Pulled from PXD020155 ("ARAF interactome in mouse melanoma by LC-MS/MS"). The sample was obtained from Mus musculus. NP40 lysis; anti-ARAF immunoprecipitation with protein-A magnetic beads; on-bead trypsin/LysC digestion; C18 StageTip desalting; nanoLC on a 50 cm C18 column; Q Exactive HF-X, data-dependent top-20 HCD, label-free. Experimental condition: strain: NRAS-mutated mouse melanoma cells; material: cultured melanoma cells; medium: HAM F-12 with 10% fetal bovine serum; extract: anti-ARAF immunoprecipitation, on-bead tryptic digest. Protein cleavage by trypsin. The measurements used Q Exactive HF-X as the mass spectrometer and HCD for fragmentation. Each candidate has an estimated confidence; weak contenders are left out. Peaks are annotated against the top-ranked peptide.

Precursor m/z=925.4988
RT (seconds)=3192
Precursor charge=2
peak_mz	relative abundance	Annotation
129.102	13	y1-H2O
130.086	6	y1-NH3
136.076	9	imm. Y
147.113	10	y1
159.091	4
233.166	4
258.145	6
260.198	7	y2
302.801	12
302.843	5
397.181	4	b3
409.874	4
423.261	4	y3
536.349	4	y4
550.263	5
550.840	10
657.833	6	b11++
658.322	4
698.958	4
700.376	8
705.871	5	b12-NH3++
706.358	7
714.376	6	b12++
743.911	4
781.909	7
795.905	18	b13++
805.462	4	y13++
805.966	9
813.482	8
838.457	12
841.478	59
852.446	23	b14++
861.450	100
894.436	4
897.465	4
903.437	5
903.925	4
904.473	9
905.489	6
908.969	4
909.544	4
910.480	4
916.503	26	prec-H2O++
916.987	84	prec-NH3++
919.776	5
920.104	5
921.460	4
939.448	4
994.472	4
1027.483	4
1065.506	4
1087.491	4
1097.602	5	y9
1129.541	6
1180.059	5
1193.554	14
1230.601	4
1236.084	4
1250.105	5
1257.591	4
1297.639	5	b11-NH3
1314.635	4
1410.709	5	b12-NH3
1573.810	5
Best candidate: (pyro)-QERISRYQGVNLYIK (confidence 99%)
Mods: cyclisation to pyroglutamate on the N-terminus | Elemental formula: C83H132N24O24 | Precursor mass error: -0.9 ppm | Bonds covered: 7 of 14 | From protein: Polyadenylate-binding protein (Pabpc4, Q6PHQ9) | Location: 285-299 | Measured neutral mass: 1848.983 Da | Residues whose order the peaks leave open: Q1-E2, I4-R6, Y7-N11